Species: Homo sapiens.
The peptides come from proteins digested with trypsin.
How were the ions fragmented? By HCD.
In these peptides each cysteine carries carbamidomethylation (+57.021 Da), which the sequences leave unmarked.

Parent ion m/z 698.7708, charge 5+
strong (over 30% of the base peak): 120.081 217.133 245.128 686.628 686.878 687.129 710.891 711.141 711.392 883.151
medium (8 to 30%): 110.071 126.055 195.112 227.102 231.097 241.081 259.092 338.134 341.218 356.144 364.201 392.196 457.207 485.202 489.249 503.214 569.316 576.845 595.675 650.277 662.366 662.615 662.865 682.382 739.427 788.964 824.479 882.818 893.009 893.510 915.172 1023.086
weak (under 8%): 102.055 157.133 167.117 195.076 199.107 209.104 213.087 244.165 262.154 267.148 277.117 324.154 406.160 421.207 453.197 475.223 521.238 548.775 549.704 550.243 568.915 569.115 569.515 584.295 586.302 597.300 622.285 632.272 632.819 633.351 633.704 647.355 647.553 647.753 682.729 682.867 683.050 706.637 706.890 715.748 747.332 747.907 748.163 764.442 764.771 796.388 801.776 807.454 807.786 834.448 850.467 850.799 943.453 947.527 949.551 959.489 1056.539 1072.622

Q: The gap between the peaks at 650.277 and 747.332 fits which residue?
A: It works out to 97.055, which fits proline (P) (residue mass 97.053).

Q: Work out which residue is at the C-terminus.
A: Lysine, symbol K.

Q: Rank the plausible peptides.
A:
- EEPFFPPPEEFVFIHAVPVEERVRTAVPPK 0.99

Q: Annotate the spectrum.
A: 120.081: imm F, 883.151: y23+++ 13C, 915.172: y24+++, 893.510: y16++ 13C, 392.196: internal PFF, 824.479: y15++, 893.009: y16++, 882.818: y23+++, 595.675: y16+++, 110.071: imm H, 650.277: b5, 259.092: b2, 338.134: b3-H2O, 231.097: a2, 576.845: y10++, 739.427: y13++, 485.202: b4-H2O, 356.144: b3, 341.218: y3, 503.214: b4, 1023.086: y18++, 788.964: y14++, 241.081: b2-H2O, 489.249: internal PFFP, 947.527: y25+++, 807.786: y21+++ 13C, 949.551: y17++, 764.771: y20+++ 13C, 850.799: y22+++ 13C, 102.055: a1, 406.160: internal EEF, 244.165: y2, 622.285: a5, 764.442: y20+++, 807.454: y21+++, 421.207: internal PPPE, 521.238: internal EPFF, 1072.622: y19++, 632.272: b5-H2O, 586.302: internal PFFPP, 747.332: b6, 850.467: y22+++, 324.154: internal PPE, 453.197: internal PPEE

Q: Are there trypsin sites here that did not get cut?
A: 2: after R22 and R24.

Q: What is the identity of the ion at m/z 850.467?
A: The identity of the m/z 850.467 peak is y22+++: the last 22 residues (EEFVFIHAVPVEERVRTAVPPK), charge 3+.

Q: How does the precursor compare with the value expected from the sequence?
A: By calculation the m/z is 698.7699, which means an error of +1.2 ppm.

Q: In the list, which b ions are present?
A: b2, b3, b4, b5 and b6.